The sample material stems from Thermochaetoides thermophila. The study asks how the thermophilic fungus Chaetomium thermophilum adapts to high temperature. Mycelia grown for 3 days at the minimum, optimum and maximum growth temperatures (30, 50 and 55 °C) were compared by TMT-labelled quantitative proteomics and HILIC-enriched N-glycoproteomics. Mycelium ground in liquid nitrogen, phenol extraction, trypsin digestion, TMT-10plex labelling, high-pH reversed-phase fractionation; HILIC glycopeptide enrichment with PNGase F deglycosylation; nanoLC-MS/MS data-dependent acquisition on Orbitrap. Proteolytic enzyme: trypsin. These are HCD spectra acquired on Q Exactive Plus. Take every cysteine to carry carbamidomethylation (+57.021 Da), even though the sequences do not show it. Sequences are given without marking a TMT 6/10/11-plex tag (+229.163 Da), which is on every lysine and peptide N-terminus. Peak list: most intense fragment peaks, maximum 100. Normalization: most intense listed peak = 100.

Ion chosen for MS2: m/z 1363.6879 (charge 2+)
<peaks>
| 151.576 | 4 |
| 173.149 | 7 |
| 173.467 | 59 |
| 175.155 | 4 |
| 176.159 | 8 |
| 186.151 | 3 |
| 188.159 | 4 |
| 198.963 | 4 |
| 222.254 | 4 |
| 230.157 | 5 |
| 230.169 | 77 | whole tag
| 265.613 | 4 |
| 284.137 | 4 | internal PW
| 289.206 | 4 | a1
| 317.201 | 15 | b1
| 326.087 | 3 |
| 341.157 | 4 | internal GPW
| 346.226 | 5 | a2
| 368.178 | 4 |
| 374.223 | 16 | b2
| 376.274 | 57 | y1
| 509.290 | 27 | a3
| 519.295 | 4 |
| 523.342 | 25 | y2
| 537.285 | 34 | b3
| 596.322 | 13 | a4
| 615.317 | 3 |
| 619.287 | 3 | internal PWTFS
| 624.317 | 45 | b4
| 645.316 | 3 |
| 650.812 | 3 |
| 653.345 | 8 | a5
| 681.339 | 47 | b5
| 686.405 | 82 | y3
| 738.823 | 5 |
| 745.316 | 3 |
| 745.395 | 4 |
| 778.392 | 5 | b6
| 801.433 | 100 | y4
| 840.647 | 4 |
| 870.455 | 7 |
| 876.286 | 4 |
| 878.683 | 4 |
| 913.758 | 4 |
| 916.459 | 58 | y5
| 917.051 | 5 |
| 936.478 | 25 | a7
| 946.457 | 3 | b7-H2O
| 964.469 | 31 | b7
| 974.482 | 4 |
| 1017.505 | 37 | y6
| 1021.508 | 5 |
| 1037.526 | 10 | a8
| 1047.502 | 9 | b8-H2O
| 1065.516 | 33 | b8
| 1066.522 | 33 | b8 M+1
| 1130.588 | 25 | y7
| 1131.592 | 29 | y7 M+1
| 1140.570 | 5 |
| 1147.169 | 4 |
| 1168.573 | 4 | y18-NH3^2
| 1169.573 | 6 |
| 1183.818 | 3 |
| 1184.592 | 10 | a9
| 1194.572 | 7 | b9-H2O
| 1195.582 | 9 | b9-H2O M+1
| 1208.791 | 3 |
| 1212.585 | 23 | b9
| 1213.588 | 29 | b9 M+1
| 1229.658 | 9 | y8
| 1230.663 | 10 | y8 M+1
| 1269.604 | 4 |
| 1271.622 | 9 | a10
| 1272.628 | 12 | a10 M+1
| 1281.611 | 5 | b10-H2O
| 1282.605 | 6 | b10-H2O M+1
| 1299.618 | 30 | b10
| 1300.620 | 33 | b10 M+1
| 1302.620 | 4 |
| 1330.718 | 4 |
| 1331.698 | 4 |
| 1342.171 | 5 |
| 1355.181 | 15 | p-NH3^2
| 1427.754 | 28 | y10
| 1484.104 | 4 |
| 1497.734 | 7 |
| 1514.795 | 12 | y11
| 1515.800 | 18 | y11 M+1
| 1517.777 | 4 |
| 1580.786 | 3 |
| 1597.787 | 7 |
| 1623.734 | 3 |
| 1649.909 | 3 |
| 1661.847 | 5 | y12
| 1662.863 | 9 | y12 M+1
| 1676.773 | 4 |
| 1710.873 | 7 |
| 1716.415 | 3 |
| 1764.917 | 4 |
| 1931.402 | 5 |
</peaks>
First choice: SGYSGPWTFSPTVLTN[Deamidated]DYFK
Est. probability: 99%
Modifications: deamidation on N16
Chemical formula: C123[13C]8H186N24[15N]2O37
Theoretical neutral mass: 2725.3681 Da
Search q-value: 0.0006
Protein match: Peroxidase (CTHT_0054130, G0SBM7)
Protein's organism: Chaetomium thermophilum